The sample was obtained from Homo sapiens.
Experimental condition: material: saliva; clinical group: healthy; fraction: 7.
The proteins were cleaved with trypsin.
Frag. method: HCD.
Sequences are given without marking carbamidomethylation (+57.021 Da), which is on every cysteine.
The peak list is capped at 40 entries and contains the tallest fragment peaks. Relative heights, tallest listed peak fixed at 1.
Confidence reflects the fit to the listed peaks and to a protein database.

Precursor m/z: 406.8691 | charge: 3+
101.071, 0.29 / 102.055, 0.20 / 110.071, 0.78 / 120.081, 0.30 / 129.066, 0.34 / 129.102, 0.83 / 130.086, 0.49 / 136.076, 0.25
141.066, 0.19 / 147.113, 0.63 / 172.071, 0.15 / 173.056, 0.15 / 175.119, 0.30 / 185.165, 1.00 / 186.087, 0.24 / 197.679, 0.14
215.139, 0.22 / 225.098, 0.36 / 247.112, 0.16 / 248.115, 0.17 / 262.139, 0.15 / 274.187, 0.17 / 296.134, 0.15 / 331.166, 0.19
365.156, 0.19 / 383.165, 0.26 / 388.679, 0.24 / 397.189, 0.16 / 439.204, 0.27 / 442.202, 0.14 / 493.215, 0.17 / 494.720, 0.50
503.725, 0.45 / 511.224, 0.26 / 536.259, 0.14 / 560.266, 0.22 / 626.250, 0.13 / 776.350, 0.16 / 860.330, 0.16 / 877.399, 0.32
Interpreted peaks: y1 147.113 | y2 262.139 | y5++ 331.166 | y6 776.350 | y6++ 388.679 | y7 877.399 | y7++ 439.204 | y8++ 503.725 | y9++ 560.266 | y1-H2O 129.102 | y1-NH3 130.086 | y8-H2O++ 494.720 | a2 185.165 | immonium E 102.055
Peptide call: VIETN[Deamidated]RENDK 80%; VIETNREN[Deamidated]DK 15%
Protein: Desmoplakin (DSP, P15924)
Residues: 654-663
Observed mass: 1217.585 Da